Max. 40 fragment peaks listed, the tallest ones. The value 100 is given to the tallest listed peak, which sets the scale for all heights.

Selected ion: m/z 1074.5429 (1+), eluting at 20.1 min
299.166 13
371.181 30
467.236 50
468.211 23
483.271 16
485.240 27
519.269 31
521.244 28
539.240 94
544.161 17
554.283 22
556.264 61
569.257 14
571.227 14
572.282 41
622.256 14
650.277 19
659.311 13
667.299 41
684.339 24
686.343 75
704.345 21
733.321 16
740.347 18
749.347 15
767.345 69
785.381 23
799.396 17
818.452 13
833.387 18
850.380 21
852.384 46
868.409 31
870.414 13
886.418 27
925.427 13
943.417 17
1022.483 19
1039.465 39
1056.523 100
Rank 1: QEINAQTTGL
Certainty: 0.99
PTMs: none | Elemental formula: C44H75N13O18 | Error: +0.3 ppm | Explained intensity: 63% | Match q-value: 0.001 | Source protein: Death domain-containing protein CRADD (CRADD, P78560) | Protein positions: 42-51 | Precursor neutral mass: 1073.536 Da
Explained peaks: {"int INA": 299.166, "b3": 371.181, "b4": 485.240, "y5": 519.269, "b5-NH3": 539.240, "b5": 556.264, "y6-H2O": 572.282, "b6-NH3": 667.299, "b6": 684.339, "y7-H2O": 686.343, "y7": 704.345, "b7-H2O": 767.345, "b7": 785.381, "y8-H2O": 799.396, "b8-H2O": 868.409, "b8": 886.418, "b9-H2O": 925.427, "b9": 943.417, "p-H2O": 1056.523}

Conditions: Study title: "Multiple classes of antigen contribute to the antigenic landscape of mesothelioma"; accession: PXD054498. The sample was taken from Homo sapiens. The sample: material: pleural effusion cells; clinical group: epithelioid malignant pleural mesothelioma; extract: HLA class I peptides (W6/32 immunoprecipitation). Digestion: none; peptides measured without protease treatment. Measurements were performed with Bruker Daltonics timsTOF series as the instrument.